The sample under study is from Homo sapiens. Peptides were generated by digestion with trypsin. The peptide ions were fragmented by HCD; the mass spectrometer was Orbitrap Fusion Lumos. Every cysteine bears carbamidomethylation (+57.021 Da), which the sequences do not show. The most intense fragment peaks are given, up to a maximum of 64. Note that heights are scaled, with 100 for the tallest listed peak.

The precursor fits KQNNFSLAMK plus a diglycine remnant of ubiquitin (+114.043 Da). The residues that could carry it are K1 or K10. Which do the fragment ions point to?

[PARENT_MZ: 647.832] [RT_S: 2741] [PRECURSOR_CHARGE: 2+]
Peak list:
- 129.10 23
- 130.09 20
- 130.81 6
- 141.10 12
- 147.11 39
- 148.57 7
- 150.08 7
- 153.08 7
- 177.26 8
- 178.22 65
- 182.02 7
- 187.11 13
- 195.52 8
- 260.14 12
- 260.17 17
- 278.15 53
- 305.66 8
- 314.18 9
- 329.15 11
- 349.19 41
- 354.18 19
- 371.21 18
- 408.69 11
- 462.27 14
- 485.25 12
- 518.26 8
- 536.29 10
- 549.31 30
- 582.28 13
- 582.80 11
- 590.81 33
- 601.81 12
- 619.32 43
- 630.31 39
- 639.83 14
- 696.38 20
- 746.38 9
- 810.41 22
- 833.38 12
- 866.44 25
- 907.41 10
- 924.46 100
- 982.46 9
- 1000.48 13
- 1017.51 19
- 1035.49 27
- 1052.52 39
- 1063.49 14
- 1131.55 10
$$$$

Site assignment: K1 (K(+114.04)QNNFSLAMK). y2 at 278.15, y3 at 349.19 and y9 at 1052.52 can be explained by K1 but not by K10.

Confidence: almost certain, 99%
Explained peaks: 147.11 -> y1 | 278.15 -> y2 | 349.19 -> y3 | 462.27 -> y4 | 549.31 -> y5 | 696.38 -> y6 | 810.41 -> y7 | 924.46 -> y8 | 1052.52 -> y9 | 371.21 -> b2 | 485.25 -> b3 | 833.38 -> b6 | 1017.51 -> b8 | 129.10 -> y1-H2O | 130.09 -> y1-NH3 | 260.14 -> y2-H2O | 1035.49 -> y9-NH3 | 518.26 -> y9-NH3 2+ | 354.18 -> b2-NH3 | 408.69 -> b6-NH3 2+ | 1000.48 -> b8-NH3